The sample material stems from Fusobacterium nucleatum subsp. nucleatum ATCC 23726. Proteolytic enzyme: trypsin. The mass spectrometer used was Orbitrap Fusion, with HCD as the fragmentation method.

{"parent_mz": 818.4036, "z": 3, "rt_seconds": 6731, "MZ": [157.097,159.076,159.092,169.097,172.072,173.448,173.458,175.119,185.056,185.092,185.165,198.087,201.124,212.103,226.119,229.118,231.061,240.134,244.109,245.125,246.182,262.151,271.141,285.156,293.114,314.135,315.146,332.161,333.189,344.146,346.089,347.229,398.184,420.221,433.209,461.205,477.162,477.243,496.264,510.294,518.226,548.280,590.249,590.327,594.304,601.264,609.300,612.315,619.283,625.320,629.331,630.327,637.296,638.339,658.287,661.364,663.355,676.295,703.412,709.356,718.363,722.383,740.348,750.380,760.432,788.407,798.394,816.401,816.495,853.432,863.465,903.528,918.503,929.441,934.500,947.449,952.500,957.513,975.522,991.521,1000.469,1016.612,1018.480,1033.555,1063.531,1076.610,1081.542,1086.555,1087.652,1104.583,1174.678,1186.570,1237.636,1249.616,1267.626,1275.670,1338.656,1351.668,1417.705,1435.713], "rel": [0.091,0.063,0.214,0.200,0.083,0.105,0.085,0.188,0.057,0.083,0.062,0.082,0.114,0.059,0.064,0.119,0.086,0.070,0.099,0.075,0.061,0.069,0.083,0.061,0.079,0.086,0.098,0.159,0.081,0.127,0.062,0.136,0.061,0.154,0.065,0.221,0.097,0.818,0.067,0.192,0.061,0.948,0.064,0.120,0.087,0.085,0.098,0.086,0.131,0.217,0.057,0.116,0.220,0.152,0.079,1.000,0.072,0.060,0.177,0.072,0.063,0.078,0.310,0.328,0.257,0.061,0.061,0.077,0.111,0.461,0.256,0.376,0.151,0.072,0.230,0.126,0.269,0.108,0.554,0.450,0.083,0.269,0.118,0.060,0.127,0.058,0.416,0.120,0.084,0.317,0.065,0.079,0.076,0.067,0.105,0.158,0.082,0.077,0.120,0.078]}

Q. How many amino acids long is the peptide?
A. A total of 24 residues.

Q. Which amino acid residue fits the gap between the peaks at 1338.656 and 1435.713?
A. The spacing comes out at 97.057. That corresponds to proline (P), residue mass 97.053.

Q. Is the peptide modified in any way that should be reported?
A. No modifications to list.

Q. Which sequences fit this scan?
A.
* WGATTLWMAPAYEGTGVIAGSASR (secure, 99%)

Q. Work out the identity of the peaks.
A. 175.119 -> y1, 262.151 -> y2, 333.189 -> y3, 420.221 -> y4, 477.243 -> y5, 548.280 -> y6, 661.364 -> y7, 760.432 -> y8, 918.503 -> y10, 975.522 -> y11, 1267.626 -> y13, 1338.656 -> y14, 1435.713 -> y15, 718.363 -> y15++, 244.109 -> b2, 315.146 -> b3, 630.327 -> b6, 816.401 -> b7, 947.449 -> b8, 1018.480 -> b9, 1186.570 -> b11, 245.125 -> y2-NH3, 957.513 -> y11-H2O, 1086.555 -> y12-H2O, 1249.616 -> y13-H2O, 625.320 -> y13-H2O++, 1417.705 -> y15-H2O, 709.356 -> y15-H2O++, 398.184 -> b4-H2O, 612.315 -> b6-H2O, 798.394 -> b7-H2O, 929.441 -> b8-H2O, 1000.469 -> b9-H2O, 788.407 -> a7, 157.097 -> internal GV, 159.076 -> internal GT, 169.097 -> internal AP, 240.134 -> internal APA, 293.114 -> internal YE, 332.161 -> internal PAY, 461.205 -> internal PAYE, 518.226 -> internal PAYEG, 159.092 -> Imm-W

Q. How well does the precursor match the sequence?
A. The theoretical value, m/z 818.4021, yields a relative error of +1.8 ppm.

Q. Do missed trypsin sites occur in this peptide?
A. Count: 0.

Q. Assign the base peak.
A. m/z 661.364 is identified as y7, representing the last 7 residues (IAGSASR), charge 1+.